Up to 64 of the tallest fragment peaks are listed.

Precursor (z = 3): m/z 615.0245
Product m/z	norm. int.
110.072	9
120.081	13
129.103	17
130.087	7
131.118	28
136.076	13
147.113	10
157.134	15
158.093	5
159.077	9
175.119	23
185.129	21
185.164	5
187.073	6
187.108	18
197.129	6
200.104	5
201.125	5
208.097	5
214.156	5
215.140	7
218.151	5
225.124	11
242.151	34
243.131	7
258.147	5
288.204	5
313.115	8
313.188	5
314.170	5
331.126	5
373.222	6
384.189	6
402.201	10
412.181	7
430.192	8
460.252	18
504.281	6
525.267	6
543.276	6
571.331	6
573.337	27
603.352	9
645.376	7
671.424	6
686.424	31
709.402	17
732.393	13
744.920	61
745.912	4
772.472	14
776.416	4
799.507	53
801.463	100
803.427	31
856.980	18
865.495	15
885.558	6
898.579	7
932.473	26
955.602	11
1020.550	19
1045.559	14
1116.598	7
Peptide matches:
1. LQIAQLRPSSNYLALR: near certain
Formula: C82H139N25O23 | Calculated mass: 1842.0476 Da | Intensity explained: 37% | Bonds covered: 8 of 15 | Protein: ADAMTS-like protein 4 (ADAMTSL4, Q6UY14) | Location: 513-528 | Precursor neutral mass: 1842.052 Da
Labelled peaks: 136.076 = Y immonium, 158.093 = y1-NH3, 175.119 = y1, 214.156 = a2, 225.124 = b2-NH3, 242.151 = b2, 288.204 = y2, 313.188 = internal QIA, 645.376 = y11^2, 709.402 = y12^2, 744.920 = y13^2, 801.463 = y14^2, 856.980 = y15-NH3^2, 865.495 = y15^2, 1020.550 = y9

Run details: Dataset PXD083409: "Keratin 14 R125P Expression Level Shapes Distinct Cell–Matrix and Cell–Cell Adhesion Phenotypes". Sample from Homo sapiens. Sample conditions: material: integrin adhesion complexes from keratinocytes; time: 72 h culture; extract: DTBP-crosslinked integrin adhesion complex isolation, in-gel trypsin digestion. The peptides result from digestion with trypsin. Acquisition instrument: Q Exactive HF.